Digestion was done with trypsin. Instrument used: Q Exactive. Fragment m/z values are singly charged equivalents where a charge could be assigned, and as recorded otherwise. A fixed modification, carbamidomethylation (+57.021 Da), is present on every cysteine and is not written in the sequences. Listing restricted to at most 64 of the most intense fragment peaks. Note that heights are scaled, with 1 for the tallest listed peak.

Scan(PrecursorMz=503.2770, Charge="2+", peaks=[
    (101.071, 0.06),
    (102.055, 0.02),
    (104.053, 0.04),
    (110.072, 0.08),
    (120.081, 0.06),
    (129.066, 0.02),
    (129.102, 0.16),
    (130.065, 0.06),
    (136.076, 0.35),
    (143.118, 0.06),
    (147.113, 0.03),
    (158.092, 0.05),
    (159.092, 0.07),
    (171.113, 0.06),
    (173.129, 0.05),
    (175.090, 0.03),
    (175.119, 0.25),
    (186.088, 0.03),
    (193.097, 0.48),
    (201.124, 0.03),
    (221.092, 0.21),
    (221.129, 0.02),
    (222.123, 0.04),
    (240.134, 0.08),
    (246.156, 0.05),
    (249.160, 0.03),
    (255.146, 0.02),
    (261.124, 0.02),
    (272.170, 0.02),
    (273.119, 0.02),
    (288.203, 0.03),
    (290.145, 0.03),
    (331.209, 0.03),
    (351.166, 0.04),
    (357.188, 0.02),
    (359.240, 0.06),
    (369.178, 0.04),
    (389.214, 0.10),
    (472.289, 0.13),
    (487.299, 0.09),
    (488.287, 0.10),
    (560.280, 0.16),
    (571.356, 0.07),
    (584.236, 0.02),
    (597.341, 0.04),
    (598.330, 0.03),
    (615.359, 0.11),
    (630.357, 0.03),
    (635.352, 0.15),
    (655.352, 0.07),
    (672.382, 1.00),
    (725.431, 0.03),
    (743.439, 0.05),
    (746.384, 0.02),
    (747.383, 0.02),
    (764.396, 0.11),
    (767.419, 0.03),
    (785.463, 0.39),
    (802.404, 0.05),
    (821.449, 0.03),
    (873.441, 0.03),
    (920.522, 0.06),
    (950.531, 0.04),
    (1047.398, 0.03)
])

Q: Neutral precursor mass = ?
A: 1004.539 Da, calculated as (m/z − 1.00728) × 2.

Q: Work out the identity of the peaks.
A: 101.071 immonium Q, 136.076 immonium Y, 143.118 int LG-CO, 158.092 y1-NH3, 171.113 int LG, 175.119 y1, 186.088 int GQ, 193.097 a2, 221.092 b2, 288.203 y2, 359.240 y3, 487.299 y4, 598.330 y5-NH3, 615.359 y5, 655.352 y6-NH3, 672.382 y6, 785.463 y7

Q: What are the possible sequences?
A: GYLGQQALR (0.99)

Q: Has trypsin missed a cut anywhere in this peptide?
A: None present.

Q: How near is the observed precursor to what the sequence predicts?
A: Theoretical m/z = 503.2774, thus error = -0.9 ppm.

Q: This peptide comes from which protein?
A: TRAF3-interacting protein 1 C-terminal domain-containing protein (Tb10.70.7880, Q38CJ3), residues 422 to 430.

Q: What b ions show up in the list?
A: b2.